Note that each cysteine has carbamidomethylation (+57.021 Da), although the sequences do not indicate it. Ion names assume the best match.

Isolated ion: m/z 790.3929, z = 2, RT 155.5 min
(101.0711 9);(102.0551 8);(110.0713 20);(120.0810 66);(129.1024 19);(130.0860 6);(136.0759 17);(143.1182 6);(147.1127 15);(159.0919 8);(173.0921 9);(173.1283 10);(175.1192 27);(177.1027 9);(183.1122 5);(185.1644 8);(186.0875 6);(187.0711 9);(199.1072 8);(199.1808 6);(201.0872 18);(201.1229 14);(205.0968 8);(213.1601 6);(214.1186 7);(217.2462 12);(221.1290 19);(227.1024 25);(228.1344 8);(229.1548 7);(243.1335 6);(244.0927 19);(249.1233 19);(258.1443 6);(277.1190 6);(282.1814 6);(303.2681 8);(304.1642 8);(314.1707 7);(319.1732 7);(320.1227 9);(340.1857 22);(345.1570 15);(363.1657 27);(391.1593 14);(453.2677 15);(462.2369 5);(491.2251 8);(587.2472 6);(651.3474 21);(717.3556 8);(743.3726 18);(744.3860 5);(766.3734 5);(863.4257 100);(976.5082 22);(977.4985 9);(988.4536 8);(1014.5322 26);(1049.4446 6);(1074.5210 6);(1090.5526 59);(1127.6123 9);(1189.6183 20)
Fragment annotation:
y1+ +R	175.1192
y2+ +E	304.1642
y5+ +FTV	651.3474
y6+ +D	766.3734
y7+ +P	863.4257
y8+ +L	976.5082
y9+ +N	1090.5526
y10+ +V	1189.6183
b2+ +AD	187.0711
b3+ +G	244.0927
b4+ +F	391.1593
b7+ +VNL	717.3556
b6-NH3+	587.2472
a4+	363.1657
internal TV-CO	173.1283
internal GF-CO	177.1027
internal TV-H2O	183.1122
internal TV	201.1229
internal GF	205.0968
internal VN	214.1186
internal FT-CO	221.1290
internal NL	228.1344
internal FT	249.1233
internal DGF	320.1227
imm. E	102.0551
imm. F	120.0810
Sequences that fit: {"ADGFVNLPDFTVER": 0.99}
Molecular formula: C71H106N18O23; Intensity explained: 57%; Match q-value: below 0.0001; Order taken from the database: A1-D2, F10-V12

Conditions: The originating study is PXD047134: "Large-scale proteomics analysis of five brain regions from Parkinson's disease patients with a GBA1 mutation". Organism(s): Homo sapiens. Tissue lysed in 5% SDS, S-Trap digestion with trypsin, nanoUPLC C18 (T3 HSS) 150 min gradient, Q Exactive HFX, data-dependent acquisition Top20. Sample conditions: material: brain tissue; clinical group: control. Protease for the digest: trypsin. Fragmented by HCD.